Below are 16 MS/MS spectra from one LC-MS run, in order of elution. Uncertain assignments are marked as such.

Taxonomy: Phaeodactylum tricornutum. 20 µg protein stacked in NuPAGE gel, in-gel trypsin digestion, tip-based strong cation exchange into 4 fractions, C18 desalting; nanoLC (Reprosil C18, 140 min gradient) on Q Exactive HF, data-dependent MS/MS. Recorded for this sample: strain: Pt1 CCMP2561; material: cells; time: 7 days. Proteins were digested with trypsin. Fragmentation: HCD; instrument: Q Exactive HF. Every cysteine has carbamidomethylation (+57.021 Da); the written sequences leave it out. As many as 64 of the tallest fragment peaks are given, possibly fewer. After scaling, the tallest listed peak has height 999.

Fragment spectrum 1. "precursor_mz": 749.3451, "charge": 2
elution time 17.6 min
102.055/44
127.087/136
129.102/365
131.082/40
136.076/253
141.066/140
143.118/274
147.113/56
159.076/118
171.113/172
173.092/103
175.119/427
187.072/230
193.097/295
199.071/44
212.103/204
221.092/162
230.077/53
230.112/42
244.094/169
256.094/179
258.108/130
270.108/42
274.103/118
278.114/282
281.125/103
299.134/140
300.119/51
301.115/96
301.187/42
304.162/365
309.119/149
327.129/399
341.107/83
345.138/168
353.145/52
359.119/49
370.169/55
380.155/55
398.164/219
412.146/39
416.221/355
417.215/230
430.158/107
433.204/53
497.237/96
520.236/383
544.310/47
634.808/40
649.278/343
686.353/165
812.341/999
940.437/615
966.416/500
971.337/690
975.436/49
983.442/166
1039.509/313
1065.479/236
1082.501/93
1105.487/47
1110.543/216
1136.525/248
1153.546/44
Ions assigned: {"y1 +R": 175.119, "y2 +E": 304.162, "y3 +E": 433.204, "y4 +S": 520.236, "y5 +E": 649.278, "y6 +Y": 812.341, "y7 +K[Carbamyl]": 983.442, "y8 +V": 1082.501, "y9 +A": 1153.546, "b2 +AD": 187.072, "b3 +G": 244.094, "b4 +T": 345.138, "b7 +AVK[Carbamyl]": 686.353, "b10 +YES": 1065.479, "y7-NH3": 966.416, "y9-NH3": 1136.525, "b4-H2O": 327.129, "b5-H2O": 398.164, "b6-H2O": 497.237, "a2": 159.076, "int(AV-CO)": 143.118, "int(AV)": 171.113, "int(TA)": 173.092, "int(GTA-H2O)": 212.103, "int(GTA)": 230.112, "int(DGT-H2O)": 256.094, "int(DGT)": 274.103, "immonium E": 102.055, "immonium Y": 136.076}
Putative peptide: ADGTAVK[Carbamyl]YESEER
Probability correct: 90%

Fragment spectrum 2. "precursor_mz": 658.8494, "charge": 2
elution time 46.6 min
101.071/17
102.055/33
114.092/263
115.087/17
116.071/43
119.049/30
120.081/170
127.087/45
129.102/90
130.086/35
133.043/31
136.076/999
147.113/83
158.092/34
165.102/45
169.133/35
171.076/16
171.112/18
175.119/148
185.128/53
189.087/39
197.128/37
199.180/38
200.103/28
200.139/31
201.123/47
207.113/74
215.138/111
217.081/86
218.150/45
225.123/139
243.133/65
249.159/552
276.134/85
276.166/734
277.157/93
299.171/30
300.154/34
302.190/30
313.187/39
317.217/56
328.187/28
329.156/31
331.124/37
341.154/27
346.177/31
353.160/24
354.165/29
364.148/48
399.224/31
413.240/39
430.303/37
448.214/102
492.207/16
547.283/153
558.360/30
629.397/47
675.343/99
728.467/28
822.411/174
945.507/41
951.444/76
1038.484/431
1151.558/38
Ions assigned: {"y1 +K": 147.113, "y2 +A": 218.150, "y3 +V": 317.217, "y4 +I": 430.303, "y5 +Q": 558.360, "y6 +A": 629.397, "y7 +V": 728.467, "y9 +GC": 945.507, "b2 +[Acetyl]-VT": 243.133, "y1-H2O": 129.102, "y1-NH3": 130.086, "y2-H2O": 200.139, "y2-NH3": 201.123, "b2-H2O": 225.123, "b3-H2O": 354.165, "a1": 114.092, "a2": 215.138, "immonium Q": 101.071, "immonium E": 102.055, "immonium C(cam)": 133.043}
Putative peptide: [Acetyl]-VTEGCVAQIVAK
Probability correct: 75%

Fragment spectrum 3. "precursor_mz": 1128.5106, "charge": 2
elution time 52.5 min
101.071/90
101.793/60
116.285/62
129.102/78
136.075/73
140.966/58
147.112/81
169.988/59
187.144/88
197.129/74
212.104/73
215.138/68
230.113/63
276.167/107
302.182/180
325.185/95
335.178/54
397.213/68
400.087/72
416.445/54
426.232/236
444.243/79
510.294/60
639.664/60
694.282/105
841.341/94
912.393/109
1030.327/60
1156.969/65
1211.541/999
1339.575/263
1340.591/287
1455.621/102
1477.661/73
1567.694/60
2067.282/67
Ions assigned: {"y2 +TR": 276.167, "y5 +CEE": 694.282, "y6 +F": 841.341, "y7 +A": 912.393, "y10 +PTT": 1211.541, "y12 +GA": 1339.575, "b2 +LT": 215.138, "b4 +QT": 444.243, "b2-H2O": 197.129, "b3-H2O": 325.185, "b4-H2O": 426.232, "a2": 187.144, "int(TQ-H2O)": 212.104, "int(TQ)": 230.113, "immonium Q": 101.071}
Putative peptide: LTQTLDEDGAPTTAFCEETR isolated at M+1
Probability correct: 90%

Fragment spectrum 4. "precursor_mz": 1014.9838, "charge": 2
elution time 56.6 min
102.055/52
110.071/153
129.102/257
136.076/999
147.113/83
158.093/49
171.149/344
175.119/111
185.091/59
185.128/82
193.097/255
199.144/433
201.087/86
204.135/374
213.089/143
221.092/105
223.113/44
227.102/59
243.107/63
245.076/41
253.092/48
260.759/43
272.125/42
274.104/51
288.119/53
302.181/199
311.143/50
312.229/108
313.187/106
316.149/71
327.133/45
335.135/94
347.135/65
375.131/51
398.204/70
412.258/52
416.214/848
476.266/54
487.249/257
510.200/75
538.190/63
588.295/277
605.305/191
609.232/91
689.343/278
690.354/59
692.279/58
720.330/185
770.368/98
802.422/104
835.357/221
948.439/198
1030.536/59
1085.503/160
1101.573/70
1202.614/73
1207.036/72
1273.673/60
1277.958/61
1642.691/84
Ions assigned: {"y1 +K": 147.113, "y2 +G": 204.135, "y4 +PD": 416.214, "y5 +A": 487.249, "y6 +T": 588.295, "y7 +T": 689.343, "y8 +I": 802.422, "y10 +EV": 1030.536, "y11 +A": 1101.573, "y12 +T": 1202.614, "y13 +A": 1273.673, "b2 +GY": 221.092, "y1-H2O": 129.102, "y4-H2O": 398.204, "b5-NH3": 538.190, "b6-NH3": 609.232, "a2": 193.097, "int(AE)": 201.087, "int(GNA)": 243.107, "int(AEA)": 272.125, "int(YY)": 327.133, "int(YGN)": 335.135, "immonium E": 102.055, "immonium Y": 136.076}
Putative peptide: GYYGNAEATAEVITTAPDGK isolated at M+1
Probability correct: 98%

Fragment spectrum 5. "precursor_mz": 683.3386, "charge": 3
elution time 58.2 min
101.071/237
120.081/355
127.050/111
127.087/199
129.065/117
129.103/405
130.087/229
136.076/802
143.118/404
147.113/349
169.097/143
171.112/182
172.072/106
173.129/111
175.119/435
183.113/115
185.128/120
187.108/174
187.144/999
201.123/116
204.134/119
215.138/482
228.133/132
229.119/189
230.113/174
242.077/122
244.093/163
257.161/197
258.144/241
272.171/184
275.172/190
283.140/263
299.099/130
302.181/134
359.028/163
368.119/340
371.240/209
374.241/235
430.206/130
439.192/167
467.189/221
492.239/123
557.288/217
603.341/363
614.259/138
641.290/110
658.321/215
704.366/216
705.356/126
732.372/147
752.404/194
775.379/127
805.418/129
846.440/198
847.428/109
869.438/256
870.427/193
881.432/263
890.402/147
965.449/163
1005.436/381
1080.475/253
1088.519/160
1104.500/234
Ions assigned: {"y1 +K": 147.113, "y2 +Q": 275.172, "y3 +V": 374.241, "y5 +TQ": 603.341, "y5++": 302.181, "y7 +NE": 846.440, "y11": 1088.519, "y1-H2O": 129.103, "y1-NH3": 130.087, "y2-H2O": 257.161, "y2-NH3": 258.144, "b6-NH3": 467.189, "b7-NH3": 614.259, "immonium Q": 101.071, "immonium F": 120.081}
Putative peptide: GGSPANFLDVGGGANETQVQK isolated at M+2
Probability correct: 90%

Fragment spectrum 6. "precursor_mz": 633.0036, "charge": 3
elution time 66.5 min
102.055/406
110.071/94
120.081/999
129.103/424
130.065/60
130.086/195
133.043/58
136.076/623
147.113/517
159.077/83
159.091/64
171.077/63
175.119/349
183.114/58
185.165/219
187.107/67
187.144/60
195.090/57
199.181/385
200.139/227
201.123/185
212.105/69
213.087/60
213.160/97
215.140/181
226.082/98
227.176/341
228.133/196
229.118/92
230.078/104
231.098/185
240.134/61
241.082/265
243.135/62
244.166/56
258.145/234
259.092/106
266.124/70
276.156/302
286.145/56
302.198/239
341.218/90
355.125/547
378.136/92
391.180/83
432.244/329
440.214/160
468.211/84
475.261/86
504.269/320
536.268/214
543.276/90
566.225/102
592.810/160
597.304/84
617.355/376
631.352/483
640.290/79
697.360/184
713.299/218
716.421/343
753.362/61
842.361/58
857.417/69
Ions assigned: {"y1 +K": 147.113, "y4 +PST": 432.244, "y6 +HQ": 697.360, "y9++ +CTI": 536.268, "y10++ +L": 592.810, "b2 +EE": 259.092, "y1-H2O": 129.103, "y1-NH3": 130.086, "y5-NH3": 543.276, "b2-H2O": 241.082, "b3-H2O": 355.125, "b4-H2O": 468.211, "a1": 102.055, "a2": 231.098, "int(NLI)": 341.218, "immonium H": 110.071, "immonium C(cam)": 133.043}
Putative peptide: EENLIILCTIHQPSTK isolated at M+1
Probability correct: 90%

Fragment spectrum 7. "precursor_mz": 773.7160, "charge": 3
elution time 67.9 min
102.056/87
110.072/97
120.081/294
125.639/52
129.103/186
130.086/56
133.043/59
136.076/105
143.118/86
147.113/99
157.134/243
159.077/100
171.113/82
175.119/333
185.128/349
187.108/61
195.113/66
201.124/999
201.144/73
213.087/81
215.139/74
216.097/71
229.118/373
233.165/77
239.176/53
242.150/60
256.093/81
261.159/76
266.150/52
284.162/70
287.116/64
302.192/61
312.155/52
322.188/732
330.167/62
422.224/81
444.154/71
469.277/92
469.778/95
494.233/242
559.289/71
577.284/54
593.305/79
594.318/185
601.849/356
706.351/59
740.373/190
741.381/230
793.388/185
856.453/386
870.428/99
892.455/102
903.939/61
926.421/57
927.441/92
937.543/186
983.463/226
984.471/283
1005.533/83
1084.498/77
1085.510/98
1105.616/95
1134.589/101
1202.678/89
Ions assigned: {"y1 +K": 147.113, "y4 +STS": 422.224, "y5 +H": 559.289, "y6 +F": 706.351, "y7 +S": 793.388, "y8 +V": 892.455, "y9 +L": 1005.533, "y10 +E": 1134.589, "b2 +IA": 185.128, "y1-H2O": 129.103, "y1-NH3": 130.086, "b18-H2O++": 983.463, "a2": 157.134, "int(VET-H2O)": 312.155, "int(VET)": 330.167, "int(PGCE)": 444.154, "immonium E": 102.056, "immonium H": 110.072, "immonium F": 120.081, "immonium C(cam)": 133.043}
Putative peptide: IAVETPGCENLELVSFHSTSK isolated at M+1
Probability correct: 85%

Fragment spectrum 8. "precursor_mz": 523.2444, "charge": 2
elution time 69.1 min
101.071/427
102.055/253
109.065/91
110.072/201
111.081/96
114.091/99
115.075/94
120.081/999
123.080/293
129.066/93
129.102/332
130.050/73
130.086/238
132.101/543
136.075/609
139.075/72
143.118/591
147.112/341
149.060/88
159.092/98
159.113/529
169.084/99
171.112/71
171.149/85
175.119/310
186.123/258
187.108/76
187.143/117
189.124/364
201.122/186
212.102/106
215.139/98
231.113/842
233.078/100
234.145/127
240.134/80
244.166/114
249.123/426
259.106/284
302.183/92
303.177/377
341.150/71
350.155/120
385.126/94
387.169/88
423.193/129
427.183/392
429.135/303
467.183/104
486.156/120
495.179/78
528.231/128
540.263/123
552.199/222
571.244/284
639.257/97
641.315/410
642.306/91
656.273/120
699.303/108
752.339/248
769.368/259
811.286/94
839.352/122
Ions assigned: {"y1 +I": 132.101, "y2 +G": 189.124, "y4 +TD[Cation:Na]": 427.183, "y5 +L": 540.263, "y6 +T": 641.315, "y7 +Q": 769.368, "y1-H2O": 114.091, "y2-H2O": 171.112, "y7-NH3": 752.339, "b2-H2O": 259.106, "b3-H2O": 387.169, "b7-H2O": 839.352, "a1": 102.055, "a2": 249.123, "immonium Q": 101.071, "immonium F": 120.081}
Putative peptide: EFQTLTDGI plus a sodium ion in place of a proton (+21.982 Da), site not determined
Probability correct: 90%

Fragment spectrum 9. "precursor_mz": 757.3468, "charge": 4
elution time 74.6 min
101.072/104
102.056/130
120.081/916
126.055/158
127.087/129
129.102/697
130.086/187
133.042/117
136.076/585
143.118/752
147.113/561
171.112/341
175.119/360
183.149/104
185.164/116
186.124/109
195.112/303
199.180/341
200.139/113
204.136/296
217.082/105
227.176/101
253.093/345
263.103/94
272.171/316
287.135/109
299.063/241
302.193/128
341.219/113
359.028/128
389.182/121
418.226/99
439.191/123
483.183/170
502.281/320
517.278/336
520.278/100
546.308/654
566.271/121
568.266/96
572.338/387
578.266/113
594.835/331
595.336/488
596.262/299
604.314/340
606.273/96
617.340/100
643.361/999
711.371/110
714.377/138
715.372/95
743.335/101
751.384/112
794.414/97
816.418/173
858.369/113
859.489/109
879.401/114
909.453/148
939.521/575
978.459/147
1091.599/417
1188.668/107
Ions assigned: {"y1 +K": 147.113, "y4 +PCL": 517.278, "y5 +S": 604.314, "y6 +F": 751.384, "y8 +GT": 909.453, "b2 +DH": 253.093, "b4 +TE": 483.183, "b5 +I": 596.262, "b6 +F": 743.335, "b7 +D": 858.369, "y1-H2O": 129.102, "y1-NH3": 130.086, "y9-H2O": 978.459, "b5-H2O": 578.266, "immonium E": 102.056, "immonium F": 120.081, "immonium C(cam)": 133.042}
Putative peptide: DHTEIFDEN[Deamidated]GENKIGEVTSGTFSPCLK isolated at M+1
Probability correct: 75%
Close rivals: DHTEIFDENGEN[Deamidated]KIGEVTSGTFSPCLK isolated at M+1 (confidence 10%)

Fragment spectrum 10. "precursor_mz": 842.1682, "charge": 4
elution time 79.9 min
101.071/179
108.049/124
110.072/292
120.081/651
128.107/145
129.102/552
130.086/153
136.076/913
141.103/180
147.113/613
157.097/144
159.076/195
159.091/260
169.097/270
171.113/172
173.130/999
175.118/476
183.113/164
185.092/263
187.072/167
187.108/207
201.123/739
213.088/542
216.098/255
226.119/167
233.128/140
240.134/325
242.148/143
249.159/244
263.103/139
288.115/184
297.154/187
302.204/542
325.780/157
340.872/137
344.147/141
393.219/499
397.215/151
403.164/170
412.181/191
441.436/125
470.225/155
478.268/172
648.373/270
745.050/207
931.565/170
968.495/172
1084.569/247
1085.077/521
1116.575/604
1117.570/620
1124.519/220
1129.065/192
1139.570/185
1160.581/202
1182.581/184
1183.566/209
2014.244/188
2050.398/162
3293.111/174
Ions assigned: {"y1 +K": 147.113, "y4 +AM[Oxidation]L": 478.268, "y6 +AV": 648.373, "y7++ +H": 393.219, "y17++": 968.495, "y20++ +PAQ": 1116.575, "b2 +VT": 201.123, "y1-H2O": 129.102, "y1-NH3": 130.086, "y9-CH4SO": 931.565, "b2-H2O": 183.113, "b3-H2O": 240.134, "b5-H2O": 470.225, "a2": 173.130, "int(AVA)": 242.148, "int(PAQ)": 297.154, "int(DDL)": 344.147, "int(PAQD)": 412.181, "immonium Q": 101.071, "immonium H": 110.072, "immonium W": 159.091}
Putative peptide: VTGETNTDDLSPAQDAWSRPDIPLHAVAM[Oxidation]LK isolated at M+1
Probability correct: 55%

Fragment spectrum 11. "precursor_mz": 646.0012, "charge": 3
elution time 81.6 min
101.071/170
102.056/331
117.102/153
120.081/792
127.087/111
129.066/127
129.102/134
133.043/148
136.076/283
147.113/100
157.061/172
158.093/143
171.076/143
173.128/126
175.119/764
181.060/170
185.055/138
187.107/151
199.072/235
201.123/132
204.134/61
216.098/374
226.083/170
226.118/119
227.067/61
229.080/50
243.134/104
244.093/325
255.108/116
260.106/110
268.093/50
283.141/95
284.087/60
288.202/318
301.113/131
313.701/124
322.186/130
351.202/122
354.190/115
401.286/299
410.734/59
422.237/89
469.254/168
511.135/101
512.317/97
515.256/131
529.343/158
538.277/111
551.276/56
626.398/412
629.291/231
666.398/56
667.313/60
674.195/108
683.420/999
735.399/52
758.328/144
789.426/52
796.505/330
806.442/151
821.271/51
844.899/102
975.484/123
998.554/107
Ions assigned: {"y1 +K": 147.113, "y2 +G": 204.134, "y3 +F": 351.202, "y4 +A": 422.237, "y5 +E": 551.276, "y7 +AL": 735.399, "y8 +A": 806.442, "y1-H2O": 129.102, "y2-NH3": 187.107, "b3-H2O": 255.108, "immonium E": 102.056, "immonium F": 120.081}
Putative peptide: NGTVSVVGGGDSVAALEAFGK isolated at M+1
Probability correct: 90%

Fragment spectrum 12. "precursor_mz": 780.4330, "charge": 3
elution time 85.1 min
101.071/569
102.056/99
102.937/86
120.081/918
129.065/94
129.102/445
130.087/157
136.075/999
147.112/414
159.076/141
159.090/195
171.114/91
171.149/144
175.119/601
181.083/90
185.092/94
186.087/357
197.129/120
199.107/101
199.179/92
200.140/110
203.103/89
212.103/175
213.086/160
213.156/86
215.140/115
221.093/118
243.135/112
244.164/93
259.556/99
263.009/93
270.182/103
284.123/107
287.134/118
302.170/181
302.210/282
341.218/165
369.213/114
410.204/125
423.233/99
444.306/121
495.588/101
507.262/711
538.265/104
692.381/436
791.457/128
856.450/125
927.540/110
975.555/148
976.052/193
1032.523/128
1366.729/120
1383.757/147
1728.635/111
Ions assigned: {"y1 +R": 175.119, "y3 +LR": 444.306, "y12": 1383.757, "y12++": 692.381, "y14++ +VV": 791.457, "y18++": 975.555, "b2 +SA": 159.076, "b3 +Q": 287.134, "y12-NH3": 1366.729, "immonium Q": 101.071, "immonium E": 102.056, "y18++ isotope": 976.052}
Putative peptide: SAQTPTGIVVPPISTSIEDLRR isolated at M+2
Probability correct: 90%

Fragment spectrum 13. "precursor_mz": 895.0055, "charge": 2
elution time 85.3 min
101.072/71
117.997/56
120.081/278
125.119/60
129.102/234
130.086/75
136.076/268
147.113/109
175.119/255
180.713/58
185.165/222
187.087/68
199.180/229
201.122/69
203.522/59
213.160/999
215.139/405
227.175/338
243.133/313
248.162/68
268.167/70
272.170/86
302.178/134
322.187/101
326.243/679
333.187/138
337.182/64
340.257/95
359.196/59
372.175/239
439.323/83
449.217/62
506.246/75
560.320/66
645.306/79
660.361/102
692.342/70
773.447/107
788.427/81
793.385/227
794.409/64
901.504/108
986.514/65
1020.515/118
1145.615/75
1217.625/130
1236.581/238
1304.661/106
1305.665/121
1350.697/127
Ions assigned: {"y1 +K": 147.113, "y2 +T": 248.162, "y4 +EE": 506.246, "y6 +SV": 692.342, "y7 +T": 793.385, "y10 +GAV": 1020.515, "y12 +TD": 1236.581, "y15++ +LIL": 788.427, "b2 +VL": 213.160, "b3 +L": 326.243, "b4 +I": 439.323, "y1-H2O": 129.102, "y1-NH3": 130.086, "y3-H2O": 359.196, "a2": 185.165, "int(LLI)": 340.257}
Putative peptide: VLLILTDGAVTSVEETK isolated at M+1
Probability correct: 99%

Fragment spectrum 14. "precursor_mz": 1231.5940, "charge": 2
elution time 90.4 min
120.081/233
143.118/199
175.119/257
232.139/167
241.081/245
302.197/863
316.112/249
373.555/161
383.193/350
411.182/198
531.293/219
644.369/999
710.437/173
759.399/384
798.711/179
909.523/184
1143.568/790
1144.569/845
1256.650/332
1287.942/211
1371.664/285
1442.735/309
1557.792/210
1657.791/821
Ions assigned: {"y1 +R": 175.119, "y4 +NEL": 531.293, "y5 +I": 644.369, "y6 +D": 759.399, "y10": 1143.568, "y11 +I": 1256.650, "y12 +D": 1371.664, "y13 +A": 1442.735, "y15 +TN": 1657.791, "b3 +EEG": 316.112, "b2-H2O": 241.081, "b4-H2O": 411.182, "immonium F": 120.081, "y10 isotope": 1144.569}
Putative peptide: EEGIEFVTNADIGNNVDINELR isolated at M+1
Probability correct: 90%

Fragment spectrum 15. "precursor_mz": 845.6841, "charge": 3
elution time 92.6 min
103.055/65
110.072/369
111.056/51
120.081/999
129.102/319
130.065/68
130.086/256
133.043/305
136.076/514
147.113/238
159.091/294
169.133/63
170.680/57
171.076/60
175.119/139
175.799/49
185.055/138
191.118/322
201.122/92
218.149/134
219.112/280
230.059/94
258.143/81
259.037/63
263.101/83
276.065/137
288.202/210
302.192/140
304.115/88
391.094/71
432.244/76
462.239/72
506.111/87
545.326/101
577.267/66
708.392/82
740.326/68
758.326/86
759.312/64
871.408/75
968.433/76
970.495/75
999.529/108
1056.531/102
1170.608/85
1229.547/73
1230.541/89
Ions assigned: {"y1 +K": 147.113, "y3 +WE": 462.239, "y4 +D": 577.267, "y9": 1229.547, "b2 +CD": 276.065, "b3 +D": 391.094, "b4 +D": 506.111, "y1-H2O": 129.102, "y1-NH3": 130.086, "y2-H2O": 258.143, "a1": 133.043, "int(SL)": 201.122, "int(DF)": 263.101, "immonium H": 110.072, "immonium F": 120.081, "immonium Y": 136.076, "immonium W": 159.091, "y9 isotope": 1230.541}
Putative peptide: CDDDVDFTHSLYVDQFDWEK isolated at M+1
Probability correct: 85%

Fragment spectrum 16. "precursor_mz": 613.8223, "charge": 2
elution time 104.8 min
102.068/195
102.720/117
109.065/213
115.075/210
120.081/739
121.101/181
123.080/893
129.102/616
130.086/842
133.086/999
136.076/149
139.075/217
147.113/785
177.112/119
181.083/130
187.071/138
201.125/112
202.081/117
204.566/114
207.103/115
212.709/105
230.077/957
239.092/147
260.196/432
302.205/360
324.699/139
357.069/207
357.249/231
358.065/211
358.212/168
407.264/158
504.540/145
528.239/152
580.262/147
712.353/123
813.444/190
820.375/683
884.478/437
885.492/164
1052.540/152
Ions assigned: {"y1 +K": 147.113, "y2 +L": 260.196, "y3 +F": 407.264, "y7": 813.444, "y8 +A": 884.478, "b2 +DN": 230.077, "b8": 820.375, "y1-H2O": 129.102, "y1-NH3": 130.086, "a2": 202.081, "immonium F": 120.081}
Putative peptide: DNIAGLVDFLK, carrying a sodium ion in place of a proton (+21.982 Da) at an undetermined site
Probability correct: 90%